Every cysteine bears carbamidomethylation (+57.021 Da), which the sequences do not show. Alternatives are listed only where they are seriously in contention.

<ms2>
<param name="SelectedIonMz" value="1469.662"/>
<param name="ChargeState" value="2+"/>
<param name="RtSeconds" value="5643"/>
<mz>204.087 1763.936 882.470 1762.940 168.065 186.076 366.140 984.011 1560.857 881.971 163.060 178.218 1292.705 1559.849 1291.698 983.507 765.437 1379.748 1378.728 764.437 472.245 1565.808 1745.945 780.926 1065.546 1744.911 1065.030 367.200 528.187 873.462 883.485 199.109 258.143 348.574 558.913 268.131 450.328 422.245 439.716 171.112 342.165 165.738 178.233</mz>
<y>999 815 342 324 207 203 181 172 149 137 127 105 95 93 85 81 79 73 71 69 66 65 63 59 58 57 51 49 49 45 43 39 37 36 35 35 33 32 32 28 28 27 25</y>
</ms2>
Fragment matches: y3 (422.245), y6 (764.437), b2 (199.109), b5 (472.245), b3-H2O (268.131), b4-H2O (367.200), a2 (171.112), a3 (258.143), ox HexNAc-2H2O (168.065), ox HexNAc-H2O (186.076), ox HexNAc (204.087), ox HexHexNAc (366.140), ox Hex2HexNAc (528.187), Y1^2 (881.971), Y2^2 (983.507), Y0 (1559.849), Y1 (1762.940), Y2^2 iso1 (984.011), Y0 iso1 (1560.857)
Likeliest peptide: TPSVSPN(HexNAc2Hex6)ITQLFQK (0.90)
Calculated monoisotopic mass: 2937.3112 Da
Intensity explained: 55%
Bond coverage: 4 of 13
Residues whose order the peaks leave open: T1-P2, S3-S5, P6-I8, T9-L11, F12-K14

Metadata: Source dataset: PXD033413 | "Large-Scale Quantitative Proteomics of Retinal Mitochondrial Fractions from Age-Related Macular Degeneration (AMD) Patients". Species: Homo sapiens. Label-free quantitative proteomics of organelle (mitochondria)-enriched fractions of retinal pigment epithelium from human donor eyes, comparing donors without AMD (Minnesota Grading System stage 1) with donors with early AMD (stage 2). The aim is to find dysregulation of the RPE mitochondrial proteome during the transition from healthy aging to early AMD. The sample: material: retinal pigment epithelium, organelle-enriched fraction; clinical group: early AMD (Minnesota Grading System stage 2). Protein digestion was performed with trypsin. Instrument: Orbitrap Fusion Lumos.